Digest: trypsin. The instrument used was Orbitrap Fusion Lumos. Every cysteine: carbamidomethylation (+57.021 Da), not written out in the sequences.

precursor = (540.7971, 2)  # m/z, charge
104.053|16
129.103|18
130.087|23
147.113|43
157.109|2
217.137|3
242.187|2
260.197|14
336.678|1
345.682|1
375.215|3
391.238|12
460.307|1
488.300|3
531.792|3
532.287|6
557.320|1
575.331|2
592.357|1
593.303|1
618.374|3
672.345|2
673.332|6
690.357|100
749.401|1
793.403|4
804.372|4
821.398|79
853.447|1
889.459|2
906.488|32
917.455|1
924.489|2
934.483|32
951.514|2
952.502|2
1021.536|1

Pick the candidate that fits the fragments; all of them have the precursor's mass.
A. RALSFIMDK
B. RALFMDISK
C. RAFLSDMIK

Best fit: C

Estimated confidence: 99%
Ions assigned: 104.053 Imm-M, 129.103 y1-H2O, 130.087 y1-NH3, 147.113 y1, 242.187 y2-H2O, 260.197 y2, 336.678 b6-H2O++, 345.682 b6++, 375.215 b3, 391.238 y3, 460.307 a4, 488.300 b4, 531.792 precursor-H2O++, 532.287 precursor-NH3++, 557.320 b5-H2O, 575.331 b5, 593.303 y5, 672.345 b6-H2O, 673.332 b6-NH3, 690.357 b6, 793.403 a7, 804.372 b7-NH3, 821.398 b7, 853.447 y7, 906.488 a8, 917.455 b8-NH3, 924.489 y8, 934.483 b8